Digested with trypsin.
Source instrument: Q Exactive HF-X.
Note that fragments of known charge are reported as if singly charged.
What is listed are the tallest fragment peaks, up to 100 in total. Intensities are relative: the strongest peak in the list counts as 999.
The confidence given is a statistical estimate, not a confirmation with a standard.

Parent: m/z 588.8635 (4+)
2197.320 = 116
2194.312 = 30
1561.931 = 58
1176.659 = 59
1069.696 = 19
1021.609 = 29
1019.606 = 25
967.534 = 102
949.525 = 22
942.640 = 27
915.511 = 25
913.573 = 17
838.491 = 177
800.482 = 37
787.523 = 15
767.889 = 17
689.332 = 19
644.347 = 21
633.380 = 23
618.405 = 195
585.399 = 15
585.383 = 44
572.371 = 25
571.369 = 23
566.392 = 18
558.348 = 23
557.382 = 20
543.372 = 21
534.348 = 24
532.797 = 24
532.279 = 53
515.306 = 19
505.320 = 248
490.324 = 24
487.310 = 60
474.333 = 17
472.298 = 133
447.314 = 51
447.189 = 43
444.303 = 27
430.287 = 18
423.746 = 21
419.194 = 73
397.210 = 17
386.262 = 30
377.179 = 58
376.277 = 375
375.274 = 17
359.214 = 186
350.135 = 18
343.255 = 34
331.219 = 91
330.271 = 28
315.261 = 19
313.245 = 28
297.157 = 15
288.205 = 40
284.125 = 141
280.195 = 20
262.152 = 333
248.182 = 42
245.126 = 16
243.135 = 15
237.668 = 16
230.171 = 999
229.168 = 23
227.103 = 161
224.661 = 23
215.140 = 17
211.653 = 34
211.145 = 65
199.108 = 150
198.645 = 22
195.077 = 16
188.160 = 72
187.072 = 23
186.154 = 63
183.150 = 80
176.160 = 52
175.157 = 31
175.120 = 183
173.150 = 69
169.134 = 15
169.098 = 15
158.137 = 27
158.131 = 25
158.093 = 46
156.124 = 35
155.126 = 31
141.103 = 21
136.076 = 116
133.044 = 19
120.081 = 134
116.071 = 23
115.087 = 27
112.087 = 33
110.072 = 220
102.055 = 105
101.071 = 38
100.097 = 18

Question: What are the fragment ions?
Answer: cleaved tag at 230.171 | y1 at 376.277 | y2 at 505.320 | b1 at 359.214 | b2 at 472.298 | immonium Y at 136.076 | immonium E at 102.055 | a1 at 331.219 | y2-H2O at 487.310 | b3 at 585.383 | immonium Q at 101.071 | b4 at 942.640 | a2 at 444.303 | y3 at 633.380

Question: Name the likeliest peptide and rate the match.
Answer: (tmt)-ELLK(tmt)QYEK(tmt)QEK(tmt) (almost certain)

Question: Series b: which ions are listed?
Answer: b1, b2, b3 and b4.